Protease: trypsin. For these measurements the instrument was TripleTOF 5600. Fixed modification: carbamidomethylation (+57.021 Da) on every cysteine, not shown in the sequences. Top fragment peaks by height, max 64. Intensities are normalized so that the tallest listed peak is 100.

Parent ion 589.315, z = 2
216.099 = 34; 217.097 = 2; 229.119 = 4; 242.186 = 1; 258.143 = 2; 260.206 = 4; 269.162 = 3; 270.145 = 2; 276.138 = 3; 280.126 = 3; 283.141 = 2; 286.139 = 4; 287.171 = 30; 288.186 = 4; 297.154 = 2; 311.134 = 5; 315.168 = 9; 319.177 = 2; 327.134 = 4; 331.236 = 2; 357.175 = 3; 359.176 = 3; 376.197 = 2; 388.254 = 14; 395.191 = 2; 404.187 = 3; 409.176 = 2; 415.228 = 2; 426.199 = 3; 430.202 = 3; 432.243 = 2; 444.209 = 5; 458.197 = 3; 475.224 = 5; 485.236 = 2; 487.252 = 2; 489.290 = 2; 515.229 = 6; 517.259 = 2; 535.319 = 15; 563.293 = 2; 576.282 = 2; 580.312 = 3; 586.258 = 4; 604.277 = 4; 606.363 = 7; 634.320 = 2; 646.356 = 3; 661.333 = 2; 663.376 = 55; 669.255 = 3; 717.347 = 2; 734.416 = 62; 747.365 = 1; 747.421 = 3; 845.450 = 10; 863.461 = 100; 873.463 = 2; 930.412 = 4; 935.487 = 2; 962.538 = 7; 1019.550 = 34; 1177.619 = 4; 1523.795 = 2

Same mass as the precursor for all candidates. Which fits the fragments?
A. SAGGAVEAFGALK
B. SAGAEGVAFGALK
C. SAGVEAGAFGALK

The answer is C. Series b and y, matched ions: 7 for A, 7 for B and 13 for C.

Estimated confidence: 99%
Matched peaks: 216.099 [b3]; 229.119 [internal VE]; 242.186 [y2-H2O]; 286.139 [internal GVE]; 287.171 [a4]; 297.154 [b4-H2O]; 315.168 [b4]; 331.236 [y3]; 357.175 [internal AGVE]; 388.254 [y4]; 426.199 [b5-H2O]; 432.243 [y9^2+]; 444.209 [b5]; 535.319 [y5]; 580.312 [p-H2O^2+]; 606.363 [y6]; 646.356 [y7-NH3]; 663.376 [y7]; 734.416 [y8]; 845.450 [y9-H2O]; 863.461 [y9]; 962.538 [y10]; 1019.550 [y11]; 1177.619 [p]